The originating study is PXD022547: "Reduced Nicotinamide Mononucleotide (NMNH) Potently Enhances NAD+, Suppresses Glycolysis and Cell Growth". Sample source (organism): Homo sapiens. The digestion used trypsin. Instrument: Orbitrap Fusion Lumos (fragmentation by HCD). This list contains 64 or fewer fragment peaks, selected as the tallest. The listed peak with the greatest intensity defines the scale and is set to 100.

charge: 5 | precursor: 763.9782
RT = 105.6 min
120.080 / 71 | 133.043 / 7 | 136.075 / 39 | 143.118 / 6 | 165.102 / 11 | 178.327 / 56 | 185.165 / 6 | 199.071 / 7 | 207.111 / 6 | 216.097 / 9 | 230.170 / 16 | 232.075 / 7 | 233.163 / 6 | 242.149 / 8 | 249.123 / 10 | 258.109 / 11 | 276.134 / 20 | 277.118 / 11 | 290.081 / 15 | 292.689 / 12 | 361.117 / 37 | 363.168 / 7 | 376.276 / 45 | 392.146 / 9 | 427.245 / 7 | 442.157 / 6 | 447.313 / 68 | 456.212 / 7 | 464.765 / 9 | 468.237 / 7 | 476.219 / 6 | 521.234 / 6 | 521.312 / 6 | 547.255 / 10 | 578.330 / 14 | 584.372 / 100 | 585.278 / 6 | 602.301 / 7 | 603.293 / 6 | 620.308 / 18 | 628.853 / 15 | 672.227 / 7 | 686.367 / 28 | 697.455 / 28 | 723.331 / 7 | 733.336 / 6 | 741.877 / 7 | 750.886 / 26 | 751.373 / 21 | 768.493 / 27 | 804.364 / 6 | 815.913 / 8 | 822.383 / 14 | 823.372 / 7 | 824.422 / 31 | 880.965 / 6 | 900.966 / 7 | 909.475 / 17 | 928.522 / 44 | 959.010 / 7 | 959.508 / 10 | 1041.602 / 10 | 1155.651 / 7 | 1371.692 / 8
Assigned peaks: y1 +K[TMT6plex] at 376.28, y2 +A at 447.31, y3 +H at 584.37, y3^2 at 292.69, y4 +I at 697.46, y5 +A at 768.49, y6 +C[Carbamidomethyl] at 928.52, y6^2 at 464.77, y7 +L at 1041.60, y7^2 at 521.31, y8 +N at 1155.65, y8^2 at 578.33, y9^2 +T at 628.85, y10^2 +D at 686.37, y11^2 +E at 750.89, y12^2 +F at 824.42, y13^2 +L at 880.97, y14^2 +G at 909.48, y15^2 +V at 959.01, b2 +FQ at 276.13, b3 +S at 363.17, b5 +SA at 521.23, b6 +V at 620.31, b8 +MA at 822.38, y11-H2O^2 at 741.88, y12-NH3^2 at 815.91, y14-NH3^2 at 900.97, b7-H2O at 733.34, b8-H2O at 804.36, internal QS at 216.10, internal AC[Carbamidomethyl] at 232.08, internal LQ at 242.15, internal FE-CO at 249.12, internal QE at 258.11, internal FE at 277.12, internal C[Carbamidomethyl]E at 290.08, internal EAC[Carbamidomethyl] at 361.12, internal FED at 392.15, imm F at 120.08, imm C(cam) at 133.04, imm Y at 136.08, tag ion at 230.17, y15^2+i at 959.51
Shortlist:
  FQSSAVMALQEAC[Carbamidomethyl]EAYLVGLFEDTNLC[Carbamidomethyl]AIHAK[TMT6plex] (99%)
Chemical formula: C165[13C]4H264N41[15N]O52S3
Theoretical neutral mass: 3814.8571 Da
Error: -0.7 ppm
Intensity explained: 80%
Backbone bonds with an ion: 20 of 31
Organism: Homo sapiens
Observed mass: 3814.855 Da
Order not shown by the fragments: F1-Q2, S4-A5, M7-A8, L9-L17